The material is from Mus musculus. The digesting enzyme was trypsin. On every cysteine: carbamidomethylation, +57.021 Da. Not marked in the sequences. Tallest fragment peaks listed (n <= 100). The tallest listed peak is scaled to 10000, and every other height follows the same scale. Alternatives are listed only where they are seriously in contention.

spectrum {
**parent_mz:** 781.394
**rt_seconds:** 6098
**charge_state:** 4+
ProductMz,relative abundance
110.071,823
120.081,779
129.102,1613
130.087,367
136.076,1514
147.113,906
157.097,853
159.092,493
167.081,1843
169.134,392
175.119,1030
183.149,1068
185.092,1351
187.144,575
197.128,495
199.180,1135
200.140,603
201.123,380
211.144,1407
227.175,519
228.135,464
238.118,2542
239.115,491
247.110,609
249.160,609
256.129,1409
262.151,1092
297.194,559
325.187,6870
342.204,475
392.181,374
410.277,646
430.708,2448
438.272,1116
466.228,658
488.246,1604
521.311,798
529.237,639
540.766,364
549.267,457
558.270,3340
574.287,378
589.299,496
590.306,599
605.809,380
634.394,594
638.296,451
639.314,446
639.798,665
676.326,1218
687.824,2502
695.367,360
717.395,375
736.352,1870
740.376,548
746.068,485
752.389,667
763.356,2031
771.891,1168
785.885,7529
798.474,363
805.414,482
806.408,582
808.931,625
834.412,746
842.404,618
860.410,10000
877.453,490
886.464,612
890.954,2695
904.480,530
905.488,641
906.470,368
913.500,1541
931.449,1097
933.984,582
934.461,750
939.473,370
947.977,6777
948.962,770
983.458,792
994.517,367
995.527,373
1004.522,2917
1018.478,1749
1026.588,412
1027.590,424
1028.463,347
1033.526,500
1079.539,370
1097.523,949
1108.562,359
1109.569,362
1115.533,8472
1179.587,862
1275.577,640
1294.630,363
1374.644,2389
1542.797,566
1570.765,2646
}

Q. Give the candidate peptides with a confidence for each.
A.
#1 IYDPNHSRYEVPVPLNIPSAPSSTPESR (0.99)

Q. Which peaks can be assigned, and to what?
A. 860.410 (y8) | 1115.533 (y11) | 785.885 (b13^2) | 325.187 (int. PLN) | 947.977 (b16^2) | 558.270 (y11^2) | 1004.522 (b17^2) | 890.954 (b15^2) | 1570.765 (b13) | 238.118 (int. PSA-H2O) | 687.824 (b11^2) | 430.708 (y8^2) | 1374.644 (b11) | 763.356 (y7) | 736.352 (b12^2) | 167.081 (int. PS-H2O) | 1018.478 (y10) | 488.246 (y4) | 136.076 (imm. Y) | 256.129 (int. PSA) | 211.144 (int. PL) | 185.092 (int. PS) | 676.326 (y6) | 438.272 (int. PLNI) | 931.449 (y9) | 262.151 (y2) | 183.149 (int. PL-CO) | 175.119 (y1) | 1097.523 (y11-H2O) | 157.097 (int. PS-CO) | 110.071 (imm. H) | 521.311 (int. PVPLN) | 834.412 (b14^2) | 466.228 (y9^2) | 1275.577 (b10) | 842.404 (y8-H2O) | 249.160 (a2) | 200.140 (int. LN-CO) | 634.394 (int. PVPLNI) | 589.299 (y5) | 197.128 (int. VP) | 228.135 (int. LN) | 549.267 (y11-H2O^2) | 638.296 (b10^2) | 169.134 (int. VP-CO) | 605.809 (y12-H2O^2) | 392.181 (b3)